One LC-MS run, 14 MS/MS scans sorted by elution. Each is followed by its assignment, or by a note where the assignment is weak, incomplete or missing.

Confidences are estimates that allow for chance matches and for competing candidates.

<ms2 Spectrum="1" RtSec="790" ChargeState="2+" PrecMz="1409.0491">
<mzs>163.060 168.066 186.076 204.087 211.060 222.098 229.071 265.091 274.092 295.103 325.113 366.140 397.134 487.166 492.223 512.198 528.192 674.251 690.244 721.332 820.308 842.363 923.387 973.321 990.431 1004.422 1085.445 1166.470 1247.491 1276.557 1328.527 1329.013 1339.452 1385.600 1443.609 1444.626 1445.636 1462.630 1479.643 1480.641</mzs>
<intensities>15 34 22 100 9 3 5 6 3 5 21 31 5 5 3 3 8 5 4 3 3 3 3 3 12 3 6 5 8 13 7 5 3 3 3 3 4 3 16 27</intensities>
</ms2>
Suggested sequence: NATPGDTGAGC(cam)QK carrying about 1541 Da of N-glycan of unsettled composition
Chance of being right: 90%
Assigned peaks:
* 204.087 = HexNAc
* 168.066 = HexNAc-2H2O
* 366.140 = HexHexNAc
* 1480.641 = Y1 13C
* 186.076 = HexNAc-H2O
* 1479.643 = Y1
* 1276.557 = Y0
* 990.431 = y10
* 528.192 = Hex2HexNAc
* 492.223 = y4
* 721.332 = y7
* 842.363 = b10

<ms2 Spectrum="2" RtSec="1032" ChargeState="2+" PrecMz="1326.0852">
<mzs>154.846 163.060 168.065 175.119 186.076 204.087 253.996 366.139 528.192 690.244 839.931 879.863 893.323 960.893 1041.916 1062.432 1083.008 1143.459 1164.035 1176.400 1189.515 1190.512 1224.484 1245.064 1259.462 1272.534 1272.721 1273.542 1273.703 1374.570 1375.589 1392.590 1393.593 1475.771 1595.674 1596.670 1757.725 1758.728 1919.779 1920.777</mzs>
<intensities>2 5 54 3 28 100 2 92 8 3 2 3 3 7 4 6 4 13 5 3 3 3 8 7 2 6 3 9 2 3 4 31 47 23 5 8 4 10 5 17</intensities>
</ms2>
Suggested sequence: unknown

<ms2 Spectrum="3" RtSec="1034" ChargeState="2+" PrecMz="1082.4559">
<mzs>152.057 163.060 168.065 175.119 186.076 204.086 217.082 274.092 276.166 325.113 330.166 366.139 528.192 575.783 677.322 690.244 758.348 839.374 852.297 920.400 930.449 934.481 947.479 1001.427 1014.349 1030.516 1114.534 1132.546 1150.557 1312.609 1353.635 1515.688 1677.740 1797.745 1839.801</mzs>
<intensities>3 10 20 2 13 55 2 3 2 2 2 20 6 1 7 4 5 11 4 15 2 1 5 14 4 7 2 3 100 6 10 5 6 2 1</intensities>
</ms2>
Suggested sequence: SELVN(HexNAc2Hex5)ETR
Chance of being right: 90%
Explained intensity: 81%; Bond coverage: 4 of 7; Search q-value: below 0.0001
Assigned peaks:
* 1150.557 = Y1
* 204.086 = HexNAc
* 168.065 = HexNAc-2H2O
* 366.139 = HexHexNAc
* 920.400 = Y5++
* 186.076 = HexNAc-H2O
* 839.374 = Y4++
* 1353.635 = Y2
* 677.322 = Y2++
* 1677.740 = Y4
* 528.192 = Hex2HexNAc
* 758.348 = Y3++
* 1515.688 = Y3
* 947.479 = Y0
* 276.166 = y2
* 330.166 = b3
* 175.119 = y1
* 217.082 = b2
* 575.783 = Y1++
* 1839.801 = Y5

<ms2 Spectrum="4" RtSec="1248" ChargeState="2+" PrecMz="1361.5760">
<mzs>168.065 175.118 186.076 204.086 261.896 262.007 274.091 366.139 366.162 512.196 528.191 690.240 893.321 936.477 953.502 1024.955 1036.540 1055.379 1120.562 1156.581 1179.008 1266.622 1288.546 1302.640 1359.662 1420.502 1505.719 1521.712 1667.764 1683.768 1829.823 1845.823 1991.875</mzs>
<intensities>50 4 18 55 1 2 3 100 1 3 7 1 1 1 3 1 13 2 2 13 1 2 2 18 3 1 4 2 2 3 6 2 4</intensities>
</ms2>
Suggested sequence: none found

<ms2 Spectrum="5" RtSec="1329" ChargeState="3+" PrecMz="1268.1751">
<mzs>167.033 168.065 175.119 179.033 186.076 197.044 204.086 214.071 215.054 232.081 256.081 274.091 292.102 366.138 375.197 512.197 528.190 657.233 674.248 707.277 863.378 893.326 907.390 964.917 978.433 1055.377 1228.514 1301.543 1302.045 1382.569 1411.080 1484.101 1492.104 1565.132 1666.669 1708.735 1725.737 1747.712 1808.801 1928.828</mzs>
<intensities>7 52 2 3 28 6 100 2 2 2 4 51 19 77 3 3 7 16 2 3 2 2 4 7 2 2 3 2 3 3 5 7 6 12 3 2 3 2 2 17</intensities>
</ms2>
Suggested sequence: LTSC(cam)ATNASIC(cam)GDEAR carrying about 2077 Da of N-glycan of unsettled composition
Chance of being right: 90%
Assigned peaks:
* 204.086 = HexNAc
* 366.138 = HexHexNAc
* 168.065 = HexNAc-2H2O
* 186.076 = HexNAc-H2O
* 1928.828 = Y1
* 528.190 = Hex2HexNAc
* 964.917 = Y1++
* 907.390 = y8
* 512.197 = HexHexNAcFuc
* 707.277 = y6
* 1228.514 = Y4++
* 1725.737 = Y0
* 375.197 = y3
* 978.433 = y9
* 175.119 = y1
* 863.378 = Y0++

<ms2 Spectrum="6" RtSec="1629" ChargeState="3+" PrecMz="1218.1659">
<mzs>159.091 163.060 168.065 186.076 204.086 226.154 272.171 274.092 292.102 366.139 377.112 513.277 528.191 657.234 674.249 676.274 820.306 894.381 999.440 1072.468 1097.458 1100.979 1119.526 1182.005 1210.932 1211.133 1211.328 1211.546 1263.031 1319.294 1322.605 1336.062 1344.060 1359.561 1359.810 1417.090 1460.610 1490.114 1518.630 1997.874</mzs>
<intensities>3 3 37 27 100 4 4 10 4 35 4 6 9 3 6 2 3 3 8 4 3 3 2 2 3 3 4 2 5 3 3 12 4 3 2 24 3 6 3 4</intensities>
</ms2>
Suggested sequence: TC(cam)DWLPKPNMSASC(cam)K plus an N-glycan near 1858 Da; its composition is open
Chance of being right: 90%
Assigned peaks:
* 204.086 = HexNAc
* 168.065 = HexNAc-2H2O
* 366.139 = HexHexNAc
* 186.076 = HexNAc-H2O
* 528.191 = Hex2HexNAc
* 999.440 = Y1++
* 1263.031 = Y4++
* 1997.874 = Y1
* 1344.060 = Y5++
* 377.112 = b3
* 1072.468 = Y1+Fuc++
* 226.154 = int(PK)
* 894.381 = y8
* 159.091 = W immonium
* 1100.979 = Y2++
* 676.274 = b5
* 1119.526 = y10
* 1182.005 = Y3++

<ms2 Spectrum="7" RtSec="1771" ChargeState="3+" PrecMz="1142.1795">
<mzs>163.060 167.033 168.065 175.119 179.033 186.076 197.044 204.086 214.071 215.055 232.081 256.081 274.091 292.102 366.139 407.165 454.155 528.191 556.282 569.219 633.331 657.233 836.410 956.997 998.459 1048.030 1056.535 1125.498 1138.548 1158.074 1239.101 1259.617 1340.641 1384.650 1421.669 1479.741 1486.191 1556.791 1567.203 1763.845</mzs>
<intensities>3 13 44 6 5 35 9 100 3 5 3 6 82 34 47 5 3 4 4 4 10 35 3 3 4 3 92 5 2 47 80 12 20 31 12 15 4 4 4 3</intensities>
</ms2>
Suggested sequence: no peptide assigned

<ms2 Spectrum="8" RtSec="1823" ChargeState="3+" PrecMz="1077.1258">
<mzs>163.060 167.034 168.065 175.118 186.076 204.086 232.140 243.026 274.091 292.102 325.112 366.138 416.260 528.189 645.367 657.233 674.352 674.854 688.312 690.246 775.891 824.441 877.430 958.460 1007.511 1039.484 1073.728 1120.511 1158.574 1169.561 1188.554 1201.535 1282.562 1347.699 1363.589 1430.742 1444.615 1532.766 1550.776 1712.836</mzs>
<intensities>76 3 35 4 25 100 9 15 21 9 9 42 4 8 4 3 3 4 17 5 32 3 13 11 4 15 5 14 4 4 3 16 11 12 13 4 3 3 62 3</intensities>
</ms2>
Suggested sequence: ALGFENATQALGR, glycosylated (about 1882 Da of glycan, composition uncertain)
Chance of being right: 90%
Assigned peaks:
* 204.086 = HexNAc
* 1550.776 = Y1
* 366.138 = HexHexNAc
* 168.065 = HexNAc-2H2O
* 775.891 = Y1++
* 186.076 = HexNAc-H2O
* 274.091 = NeuAc-H2O
* 1039.484 = Y4++
* 1120.511 = Y5++
* 877.430 = Y2++
* 1347.699 = Y0
* 958.460 = Y3++
* 292.102 = NeuAc
* 232.140 = y2
* 528.189 = Hex2HexNAc
* 674.854 = Y0++ 13C
* 416.260 = y4
* 645.367 = y6
* 175.118 = y1
* 674.352 = Y0++
* 657.233 = HexHexNAcNeuAc

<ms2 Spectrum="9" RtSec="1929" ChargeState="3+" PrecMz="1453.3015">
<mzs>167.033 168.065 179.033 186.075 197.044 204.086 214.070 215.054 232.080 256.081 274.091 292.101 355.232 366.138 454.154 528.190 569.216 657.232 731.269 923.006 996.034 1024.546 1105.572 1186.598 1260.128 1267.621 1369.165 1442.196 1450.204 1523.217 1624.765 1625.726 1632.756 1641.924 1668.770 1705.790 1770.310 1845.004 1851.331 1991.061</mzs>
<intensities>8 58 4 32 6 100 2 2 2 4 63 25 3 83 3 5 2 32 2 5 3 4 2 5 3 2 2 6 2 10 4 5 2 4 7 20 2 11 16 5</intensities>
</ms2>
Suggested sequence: no confident match

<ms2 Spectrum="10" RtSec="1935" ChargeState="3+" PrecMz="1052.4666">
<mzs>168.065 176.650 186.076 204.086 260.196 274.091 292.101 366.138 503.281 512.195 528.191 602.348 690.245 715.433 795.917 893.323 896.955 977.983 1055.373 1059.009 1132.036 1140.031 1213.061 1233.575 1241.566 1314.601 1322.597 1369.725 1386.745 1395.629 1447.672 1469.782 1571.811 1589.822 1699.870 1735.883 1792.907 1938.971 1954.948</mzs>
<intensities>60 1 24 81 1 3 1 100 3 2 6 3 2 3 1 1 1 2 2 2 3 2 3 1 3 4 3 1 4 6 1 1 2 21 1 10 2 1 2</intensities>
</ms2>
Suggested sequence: EVNDTLLVNELK with an N-glycan of about 1769 Da, composition not settled
Chance of being right: 90%
Assigned peaks:
* 366.138 = HexHexNAc
* 204.086 = HexNAc
* 168.065 = HexNAc-2H2O
* 186.076 = HexNAc-H2O
* 1589.822 = Y1
* 1735.883 = Y1+Fuc
* 528.191 = Hex2HexNAc
* 1386.745 = Y0
* 503.281 = y4
* 715.433 = y6
* 602.348 = y5
* 1059.009 = Y4++
* 1140.031 = Y5++
* 1954.948 = Y3
* 977.983 = Y3++
* 1792.907 = Y2
* 512.195 = HexHexNAcFuc
* 896.955 = Y2++
* 1938.971 = Y2+Fuc
* 260.196 = y2

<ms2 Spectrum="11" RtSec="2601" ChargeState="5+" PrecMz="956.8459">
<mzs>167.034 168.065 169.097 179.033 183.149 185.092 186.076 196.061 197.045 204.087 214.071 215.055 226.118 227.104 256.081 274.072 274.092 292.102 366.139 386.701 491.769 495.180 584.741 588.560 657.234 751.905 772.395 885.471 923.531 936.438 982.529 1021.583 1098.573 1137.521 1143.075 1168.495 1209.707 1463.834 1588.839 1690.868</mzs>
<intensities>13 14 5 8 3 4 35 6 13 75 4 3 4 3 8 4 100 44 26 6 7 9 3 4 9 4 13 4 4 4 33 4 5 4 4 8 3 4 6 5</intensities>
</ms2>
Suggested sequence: unknown

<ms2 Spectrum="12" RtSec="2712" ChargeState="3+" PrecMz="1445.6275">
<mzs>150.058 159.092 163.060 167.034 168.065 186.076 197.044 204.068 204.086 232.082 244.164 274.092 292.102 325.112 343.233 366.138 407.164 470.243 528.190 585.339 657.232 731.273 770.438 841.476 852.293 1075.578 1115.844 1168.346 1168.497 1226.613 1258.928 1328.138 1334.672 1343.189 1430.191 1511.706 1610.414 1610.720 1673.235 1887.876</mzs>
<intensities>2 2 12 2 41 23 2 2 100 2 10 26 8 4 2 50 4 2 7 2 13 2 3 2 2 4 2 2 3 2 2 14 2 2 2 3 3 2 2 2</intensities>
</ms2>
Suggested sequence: C(cam)MWSSALNSLNLSFAGLEQVPK with an N-glycan of about 1882 Da, composition not settled, taking the precursor as the M+1 isotope peak
Chance of being right: 90%
Assigned peaks:
* 204.086 = HexNAc
* 366.138 = HexHexNAc
* 168.065 = HexNAc-2H2O
* 274.092 = NeuAc-H2O
* 186.076 = HexNAc-H2O
* 1328.138 = Y1++
* 657.232 = HexHexNAcNeuAc
* 244.164 = y2
* 292.102 = NeuAc
* 528.190 = Hex2HexNAc
* 1075.578 = y10
* 770.438 = y7
* 1226.613 = Y0++
* 343.233 = y3
* 159.092 = W immonium
* 841.476 = y8

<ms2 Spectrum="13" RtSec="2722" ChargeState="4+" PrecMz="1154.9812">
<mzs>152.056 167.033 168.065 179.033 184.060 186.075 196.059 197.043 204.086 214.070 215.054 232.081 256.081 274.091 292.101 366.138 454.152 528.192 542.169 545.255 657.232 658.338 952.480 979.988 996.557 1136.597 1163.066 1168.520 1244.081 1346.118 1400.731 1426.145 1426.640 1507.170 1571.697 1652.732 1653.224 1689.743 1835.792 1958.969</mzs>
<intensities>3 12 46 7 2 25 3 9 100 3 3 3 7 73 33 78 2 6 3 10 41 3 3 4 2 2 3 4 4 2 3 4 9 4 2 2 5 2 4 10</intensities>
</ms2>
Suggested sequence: no peptide assigned

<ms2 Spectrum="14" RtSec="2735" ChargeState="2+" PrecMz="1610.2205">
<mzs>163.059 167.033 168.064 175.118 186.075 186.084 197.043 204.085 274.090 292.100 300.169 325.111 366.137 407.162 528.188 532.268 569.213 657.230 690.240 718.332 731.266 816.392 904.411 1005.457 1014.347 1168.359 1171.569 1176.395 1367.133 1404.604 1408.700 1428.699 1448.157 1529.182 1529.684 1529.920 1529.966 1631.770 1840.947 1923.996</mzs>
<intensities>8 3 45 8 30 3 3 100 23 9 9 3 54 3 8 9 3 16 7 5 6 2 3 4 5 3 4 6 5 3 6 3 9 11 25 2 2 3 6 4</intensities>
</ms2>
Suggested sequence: LWLPVNLTWADLEDR carrying about 1378 Da of N-glycan of unsettled composition
Chance of being right: 90%
Assigned peaks:
* 204.085 = HexNAc
* 366.137 = HexHexNAc
* 168.064 = HexNAc-2H2O
* 186.075 = HexNAc-H2O
* 300.169 = b2
* 532.268 = y4
* 528.188 = Hex2HexNAc
* 175.118 = y1
* 1840.947 = Y0
* 1367.133 = Y5++
* 718.332 = y6
* 1005.457 = y8
* 1428.699 = y12
* 904.411 = y7

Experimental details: Cleaved with trypsin. Dissociation method: HCD.